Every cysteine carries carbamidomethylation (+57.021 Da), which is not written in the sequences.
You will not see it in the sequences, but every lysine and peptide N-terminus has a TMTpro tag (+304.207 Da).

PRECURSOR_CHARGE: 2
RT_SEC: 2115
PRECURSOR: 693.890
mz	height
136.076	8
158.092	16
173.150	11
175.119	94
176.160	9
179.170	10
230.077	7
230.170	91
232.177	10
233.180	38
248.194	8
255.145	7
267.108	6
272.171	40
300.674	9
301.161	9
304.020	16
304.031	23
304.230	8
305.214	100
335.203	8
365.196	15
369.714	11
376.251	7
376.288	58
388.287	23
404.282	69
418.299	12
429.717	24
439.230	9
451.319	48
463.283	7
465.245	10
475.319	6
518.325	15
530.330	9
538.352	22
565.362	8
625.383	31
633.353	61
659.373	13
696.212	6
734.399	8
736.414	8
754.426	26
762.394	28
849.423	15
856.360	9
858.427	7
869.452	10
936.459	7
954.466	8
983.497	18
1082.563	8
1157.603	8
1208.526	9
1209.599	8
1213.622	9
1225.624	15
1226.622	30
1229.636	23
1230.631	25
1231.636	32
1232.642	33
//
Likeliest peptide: VNDESSK
Confidence in the match: 0.99
Modified residues: only the fixed ones | Chemical formula: C46[13C]14H101N11[15N]4O21 | Share of listed intensity explained: 39% | Bond coverage: 6 of 6 | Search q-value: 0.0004 | Organism: Rattus norvegicus | Precursor neutral mass: 1385.765 Da | Order not fixed by the main ion series: none
Fragment ions: y1 +K 451.319 | y2 +S 538.352 | y3 +S 625.383 | y4 +E 754.426 | y5 +D 869.452 | y6 +N 983.497 | b1 +V 404.282 | b2 +N 518.325 | b3 +D 633.353 | b4 +E 762.394 | b5 +S 849.423 | b6 +S 936.459 | y4-H2O 736.414 | a1 376.288 | a4 734.399 | intact tag 305.214

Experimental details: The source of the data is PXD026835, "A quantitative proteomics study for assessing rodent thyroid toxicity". This sample is of Rattus norvegicus origin. Sample conditions: strain: Wistar (RjHan:WI), male; material: liver; fraction: 2. Enzymatic digestion was performed using trypsin. The instrument in this experiment was Q Exactive HF; ions were fragmented by HCD.